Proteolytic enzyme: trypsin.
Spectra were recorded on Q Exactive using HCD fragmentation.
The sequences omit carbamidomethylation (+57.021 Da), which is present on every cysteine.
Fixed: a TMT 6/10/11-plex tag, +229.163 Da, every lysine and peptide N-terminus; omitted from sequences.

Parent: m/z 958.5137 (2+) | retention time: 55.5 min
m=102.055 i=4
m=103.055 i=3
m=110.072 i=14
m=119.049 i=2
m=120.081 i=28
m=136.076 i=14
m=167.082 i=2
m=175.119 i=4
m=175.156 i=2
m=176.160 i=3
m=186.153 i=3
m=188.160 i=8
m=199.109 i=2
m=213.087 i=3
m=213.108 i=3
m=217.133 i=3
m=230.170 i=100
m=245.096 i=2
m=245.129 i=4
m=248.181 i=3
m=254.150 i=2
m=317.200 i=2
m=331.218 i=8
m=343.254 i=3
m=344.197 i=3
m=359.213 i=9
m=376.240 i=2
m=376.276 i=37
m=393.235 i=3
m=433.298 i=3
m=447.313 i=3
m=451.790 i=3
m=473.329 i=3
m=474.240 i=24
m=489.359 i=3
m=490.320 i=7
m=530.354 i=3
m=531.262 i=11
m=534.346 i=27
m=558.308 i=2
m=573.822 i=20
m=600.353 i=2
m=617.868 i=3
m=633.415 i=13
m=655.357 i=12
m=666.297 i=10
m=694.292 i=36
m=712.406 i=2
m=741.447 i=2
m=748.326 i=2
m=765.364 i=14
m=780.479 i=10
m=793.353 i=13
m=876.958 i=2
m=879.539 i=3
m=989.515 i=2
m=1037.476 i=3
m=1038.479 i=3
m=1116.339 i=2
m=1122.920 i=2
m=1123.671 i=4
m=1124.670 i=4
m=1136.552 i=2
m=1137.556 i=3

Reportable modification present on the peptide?
Reportable modification: yes; dioxidation on M4.

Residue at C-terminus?
K, lysine.

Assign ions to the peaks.
y1: 376.28
y3: 534.35
y4: 633.42
y5: 780.48
y8: 1123.67
b1: 359.21
b2: 474.24
b3: 531.26
b4: 694.29
b5: 793.35
b7: 1037.48
b8: 1136.55
a1: 331.22
a4: 666.30
a5: 765.36
PF-CO internal: 217.13
PF internal: 245.13
VPF internal: 344.20
immonium E: 102.06
immonium F: 120.08
tag ion: 230.17
b7 iso1: 1038.48
y8 iso1: 1124.67
b8 iso1: 1137.56

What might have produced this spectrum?
EDGM(+31.99)VPFVFVGTK, probability 0.90

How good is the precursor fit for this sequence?
Error in ppm: -2.0 (calculated m/z 958.5156).

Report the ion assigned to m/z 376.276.
The annotation at m/z 376.276 is y1, which stands for the last residue (K), charge 1+.

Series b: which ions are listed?
b1, b2, b3, b4, b5, b7 and b8.